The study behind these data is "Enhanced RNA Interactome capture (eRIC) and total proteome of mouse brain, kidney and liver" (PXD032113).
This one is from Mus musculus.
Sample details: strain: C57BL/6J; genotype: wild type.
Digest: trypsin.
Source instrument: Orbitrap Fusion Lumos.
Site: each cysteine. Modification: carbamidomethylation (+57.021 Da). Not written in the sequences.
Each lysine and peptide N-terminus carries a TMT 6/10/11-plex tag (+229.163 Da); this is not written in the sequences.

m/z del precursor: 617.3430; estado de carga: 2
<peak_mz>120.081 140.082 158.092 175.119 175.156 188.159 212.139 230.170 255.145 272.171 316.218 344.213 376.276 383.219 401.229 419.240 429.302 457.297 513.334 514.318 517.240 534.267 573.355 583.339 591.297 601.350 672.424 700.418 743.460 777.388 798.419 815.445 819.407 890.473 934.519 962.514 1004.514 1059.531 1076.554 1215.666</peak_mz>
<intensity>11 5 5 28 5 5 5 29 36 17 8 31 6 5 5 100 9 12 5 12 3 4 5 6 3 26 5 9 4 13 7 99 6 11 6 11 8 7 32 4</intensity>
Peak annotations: y(1) 175.119, y(2) 272.171, y(3) 419.240, y(4) 534.267, y(7) 777.388, y(8) 890.473, b(1) 344.213, b(2) 457.297, b(3) 514.318, b(4) 601.350, b(5) 700.418, b(6) 815.445, b(7) 962.514, y(1)-NH3 158.092, y(2)-NH3 255.145, y(3)-H2O 401.229, y(4)-NH3 517.240, b(4)-H2O 583.339, b(6)-NH3 798.419, a(1) 316.218, a(2) 429.302, a(4) 573.355, a(5) 672.424, a(7) 934.519, imm F 120.081, cleaved tag 230.170
Peptide: NLGSVDFPR, probability 0.99
Modified residues: only the fixed ones
Calculated monoisotopic mass: 1232.6716 Da
Backbone bonds with an ion: 8 of 8
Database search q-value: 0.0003
Source protein: N-acyl-aromatic-L-amino acid amidohydrolase (carboxylate-forming) (Acy3, Q91XE4)
Location: 224-232
Neutral mass: 1232.671 Da
Order taken from the database: none